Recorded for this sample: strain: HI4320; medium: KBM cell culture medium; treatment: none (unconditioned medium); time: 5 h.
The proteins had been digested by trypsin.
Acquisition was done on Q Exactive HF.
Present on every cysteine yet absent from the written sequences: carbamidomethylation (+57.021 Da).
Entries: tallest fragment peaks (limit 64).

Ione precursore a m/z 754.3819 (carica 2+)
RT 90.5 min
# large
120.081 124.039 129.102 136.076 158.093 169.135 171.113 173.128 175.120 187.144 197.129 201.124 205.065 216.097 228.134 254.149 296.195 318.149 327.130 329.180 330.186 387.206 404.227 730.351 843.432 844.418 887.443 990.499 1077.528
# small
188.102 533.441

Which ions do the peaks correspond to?
y1+ +R at 175.120, y3+ +TQ at 404.227, y6+ +PND at 730.351, y7+ +L at 843.432, y8+ +F at 990.499, y9+ +S at 1077.528, b2+ +LG at 171.113, b3+ +M[Oxidation] at 318.149, y1-NH3+ at 158.093, b3-CH4SO+ at 254.149, internal-IS-CO at 173.128, internal-IS at 201.124, internal-GM[Oxidation] at 205.065, internal-PND at 327.130, Imm-F at 120.081

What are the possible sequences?
LGM[Oxidation]ISFLPNDTQR, very high, 99%

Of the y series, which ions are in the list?
y1, y3, y6, y7, y8 and y9.